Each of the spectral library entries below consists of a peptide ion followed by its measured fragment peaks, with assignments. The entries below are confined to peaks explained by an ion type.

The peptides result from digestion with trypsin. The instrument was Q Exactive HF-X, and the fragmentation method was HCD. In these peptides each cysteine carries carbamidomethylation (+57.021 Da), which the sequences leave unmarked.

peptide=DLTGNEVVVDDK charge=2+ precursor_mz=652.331
129.104 (int. 29) [y1-H2O]
130.088 (int. 7) [y1-NH3]
147.115 (int. 18) [y1]
159.078 (int. 4) [internal TG]
201.126 (int. 100) [a2]
229.122 (int. 40) [b2]
244.098 (int. 3) [internal NE]
262.144 (int. 21) [y2]
273.123 (int. 4) [internal TGN]
330.170 (int. 9) [b3]
343.165 (int. 4) [internal NEV]
369.183 (int. 4) [b4-H2O]
377.172 (int. 26) [y3]
400.188 (int. 3) [internal GNEV]
402.167 (int. 6) [internal TGNE]
476.242 (int. 27) [y4]
484.212 (int. 7) [b5-NH3]
501.237 (int. 6) [b5]
529.271 (int. 4) [y10-H2O^2+]
538.274 (int. 4) [y10^2+]
575.312 (int. 29) [y5]
613.255 (int. 4) [b6-NH3]
630.278 (int. 4) [b6]
643.329 (int. 8) [parent-H2O^2+]
643.832 (int. 9) [parent-H2O^2+ 13C]
674.381 (int. 19) [y6]
803.425 (int. 10) [y7]
917.467 (int. 11) [y8]
974.493 (int. 33) [y9]
1075.543 (int. 34) [y10]
Confidence: almost certain

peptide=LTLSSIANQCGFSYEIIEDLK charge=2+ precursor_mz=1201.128
120.083 (int. 58) [F immonium]
129.103 (int. 26) [y1-H2O]
147.115 (int. 32) [y1]
215.142 (int. 37) [b2]
260.201 (int. 48) [y2]
310.218 (int. 52) [b3-H2O]
375.230 (int. 41) [y3]
397.249 (int. 29) [b4-H2O]
484.282 (int. 68) [b5-H2O]
504.274 (int. 100) [y4]
597.368 (int. 33) [b6-H2O]
617.359 (int. 85) [y5]
730.450 (int. 47) [y6]
859.490 (int. 42) [y7]
928.526 (int. 26) [b9]
1109.583 (int. 75) [y9]
1313.668 (int. 68) [y11]
1473.727 (int. 74) [y12]
1584.743 (int. 30) [y13-NH3]
1601.759 (int. 27) [y13]
1715.822 (int. 57) [y14]
1786.871 (int. 51) [y15]
Confidence: highly likely